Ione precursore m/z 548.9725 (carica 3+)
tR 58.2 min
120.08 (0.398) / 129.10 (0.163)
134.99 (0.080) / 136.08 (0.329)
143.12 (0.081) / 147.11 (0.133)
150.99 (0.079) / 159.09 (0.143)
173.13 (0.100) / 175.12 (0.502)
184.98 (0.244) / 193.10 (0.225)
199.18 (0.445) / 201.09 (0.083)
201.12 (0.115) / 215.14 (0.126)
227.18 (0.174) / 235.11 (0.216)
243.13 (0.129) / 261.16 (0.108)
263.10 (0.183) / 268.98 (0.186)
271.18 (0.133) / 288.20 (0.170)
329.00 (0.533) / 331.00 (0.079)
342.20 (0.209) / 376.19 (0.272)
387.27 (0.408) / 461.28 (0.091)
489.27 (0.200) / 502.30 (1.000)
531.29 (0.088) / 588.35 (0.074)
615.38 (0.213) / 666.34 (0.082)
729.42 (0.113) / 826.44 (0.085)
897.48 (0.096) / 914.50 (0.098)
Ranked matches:
1. ILDFLEANNIDVLR (confidence 0.99)
PTMs: none | Error: +4.5 ppm | Matched intensity: 67% | Backbone bonds with an ion: 10 of 13 | Protein: RNA polymerase sigma factor SigA (rpoD, C7GGM6) | Protein positions: 76-89 | Taxon: Roseburia intestinalis | Precursor neutral mass: 1643.896 Da
Peak labels: y1 at 175.12 | y2 at 288.20 | y3 at 387.27 | y4 at 502.30 | y5 at 615.38 | y6 at 729.42 | y8 at 914.50 | b2 at 227.18 | b3 at 342.20 | b4 at 489.27 | y2-NH3 at 271.18 | y7-NH3 at 826.44 | y8-NH3 at 897.48 | a2 at 199.18 | a4 at 461.28 | EA internal at 201.09 | LE-CO internal at 215.14 | DF-CO internal at 235.11 | LE internal at 243.13 | FL internal at 261.16 | DF internal at 263.10 | LDF internal at 376.19 | imm. F at 120.08

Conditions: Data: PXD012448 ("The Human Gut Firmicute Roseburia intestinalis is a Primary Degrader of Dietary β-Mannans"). The analysed material came from Roseburia intestinalis L1-82. The study asks how the gut Firmicute Roseburia intestinalis degrades dietary β-mannans. Cultures grown on YCFA with glucose or acetylated galactoglucomannan (AcGGM) as sole carbon source were compared by label-free proteomics of gel-fractionated proteins. The sample: strain: L1-82; genome: PRJNA30005; medium: YCFA with 0.5% glucose; time: mid-exponential phase. Digested with trypsin. The instrument in this experiment was Q Exactive; ions were fragmented by HCD.